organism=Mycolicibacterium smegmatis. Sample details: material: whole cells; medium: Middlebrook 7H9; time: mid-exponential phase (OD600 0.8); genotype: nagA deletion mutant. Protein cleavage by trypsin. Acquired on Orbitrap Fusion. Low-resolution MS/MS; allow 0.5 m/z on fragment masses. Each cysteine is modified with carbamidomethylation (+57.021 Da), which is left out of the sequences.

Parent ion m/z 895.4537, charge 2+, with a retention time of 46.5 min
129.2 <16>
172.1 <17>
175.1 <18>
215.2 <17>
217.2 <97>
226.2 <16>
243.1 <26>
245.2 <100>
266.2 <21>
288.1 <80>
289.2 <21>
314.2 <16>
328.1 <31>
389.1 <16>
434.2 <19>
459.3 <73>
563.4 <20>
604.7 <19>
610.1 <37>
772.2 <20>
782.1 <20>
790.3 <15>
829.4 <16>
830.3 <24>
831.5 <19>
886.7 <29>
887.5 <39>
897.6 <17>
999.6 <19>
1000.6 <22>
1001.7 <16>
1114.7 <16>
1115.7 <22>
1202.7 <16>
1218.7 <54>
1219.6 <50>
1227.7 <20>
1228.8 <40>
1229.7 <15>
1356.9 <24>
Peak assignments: 389.1 y3; 1218.7 y11; 610.1 y11^2+; 830.3 y15^2+; 245.2 b2; 459.3 b4; 129.2 y1-H2O; 217.2 a2; 886.7 p-H2O^2+; 1219.6 y11 isotope
Candidates, best first:
1) MIVDLPDTSTNDVNKK 0.90
Mods: none
Monoisotopic mass: 1788.8928 Da
Explained intensity: 42%
Bonds covered: 5 of 15
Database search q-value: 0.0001
Protein: Oxppcycle protein OpcA (opcA, I7G8F6)
Species: Mycolicibacterium smegmatis
Precursor neutral mass: 1788.893 Da
Order not shown by the fragments: V3-D4, P6-V13, N14-K16